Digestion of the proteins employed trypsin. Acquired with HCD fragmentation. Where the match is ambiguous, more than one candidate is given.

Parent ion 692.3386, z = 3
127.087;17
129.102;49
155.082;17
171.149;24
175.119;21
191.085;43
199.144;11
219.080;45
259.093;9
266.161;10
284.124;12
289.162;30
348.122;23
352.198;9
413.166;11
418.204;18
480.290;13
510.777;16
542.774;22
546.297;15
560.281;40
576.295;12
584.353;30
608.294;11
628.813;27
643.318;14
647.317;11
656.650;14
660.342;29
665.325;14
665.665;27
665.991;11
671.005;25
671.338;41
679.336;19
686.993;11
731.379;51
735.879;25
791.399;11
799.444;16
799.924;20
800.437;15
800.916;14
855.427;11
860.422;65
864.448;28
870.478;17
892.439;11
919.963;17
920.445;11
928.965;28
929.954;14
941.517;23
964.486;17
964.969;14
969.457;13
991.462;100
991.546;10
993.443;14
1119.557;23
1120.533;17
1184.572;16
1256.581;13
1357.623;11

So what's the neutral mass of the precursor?
Applying (m/z − 1.00728) × 3 yields 2073.994 Da.

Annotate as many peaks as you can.
y1 = 175.119, y2 = 289.162, y3 = 418.204, y4 = 546.297, y5 = 660.342, y6 = 731.379, y7 = 860.422, y8 = 991.462, y9 = 1119.557, y9++ = 560.281, y10++ = 628.813, y11++ = 679.336, y12++ = 735.879, y13++ = 799.924, y14++ = 864.448, y15++ = 928.965, y16++ = 964.486, b2 = 219.080, b3 = 348.122, b9++ = 542.774, b10++ = 608.294, y5-NH3 = 643.318, y15-H2O++ = 919.963, b2-CH4SO = 155.082, b3-CH4SO = 284.124, b4-CH4SO = 413.166, a2 = 191.085, prec-CH4SO+++ = 671.005, internal-EE = 259.093, internal-HK = 266.161, internal-LTH = 352.198, internal-KLTH = 480.290, prec-CH4SO+++ M+1 = 671.338

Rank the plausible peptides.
{"M[Oxidation]AEEKLTHKMEANKENR": "99%"}

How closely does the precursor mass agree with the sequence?
Expected m/z 692.3385; deviation +0.2 ppm.

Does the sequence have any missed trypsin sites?
Yes: after K5, K9 and K14 (3 in all).